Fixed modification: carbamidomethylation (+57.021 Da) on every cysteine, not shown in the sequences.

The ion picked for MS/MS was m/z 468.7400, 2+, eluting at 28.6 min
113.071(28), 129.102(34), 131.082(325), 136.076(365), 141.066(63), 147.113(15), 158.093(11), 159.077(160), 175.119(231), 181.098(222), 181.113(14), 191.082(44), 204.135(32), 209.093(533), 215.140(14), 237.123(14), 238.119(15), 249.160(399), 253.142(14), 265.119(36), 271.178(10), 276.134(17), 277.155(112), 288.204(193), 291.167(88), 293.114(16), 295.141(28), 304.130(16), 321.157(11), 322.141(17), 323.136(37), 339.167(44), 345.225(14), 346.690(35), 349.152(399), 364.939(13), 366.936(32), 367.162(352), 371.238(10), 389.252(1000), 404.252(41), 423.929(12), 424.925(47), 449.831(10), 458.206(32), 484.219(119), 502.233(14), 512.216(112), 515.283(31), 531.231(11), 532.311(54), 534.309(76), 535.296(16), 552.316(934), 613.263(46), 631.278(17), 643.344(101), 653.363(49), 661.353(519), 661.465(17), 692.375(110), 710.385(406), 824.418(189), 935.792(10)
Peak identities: internal GT-CO at 131.08 | immonium Y at 136.08 | internal GT-H2O at 141.07 | y1-NH3 at 158.09 | internal GT at 159.08 | y1 at 175.12 | b2-H2O at 209.09 | internal TL at 215.14 | internal TY-CO at 237.12 | internal TY at 265.12 | y2-NH3 at 271.18 | y2 at 288.20 | internal GTY-H2O at 304.13 | internal GTY at 322.14 | y6-H2O++ at 346.69 | b4-H2O at 367.16 | y3-H2O at 371.24 | y3 at 389.25 | y4-H2O at 534.31 | y4 at 552.32 | b6-H2O at 631.28 | y5 at 653.36 | y6-H2O at 692.38 | y6 at 710.39
Sequence: EPGTYTLR (probable)
Modified residues: none
Monoisotopic mass: 935.4712 Da
Organism: Homo sapiens
Observed mass: 935.465 Da
Residues whose order the peaks leave open: E1-P2

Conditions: The material is from Homo sapiens. The protease used was trypsin. Which fragmentation method? HCD.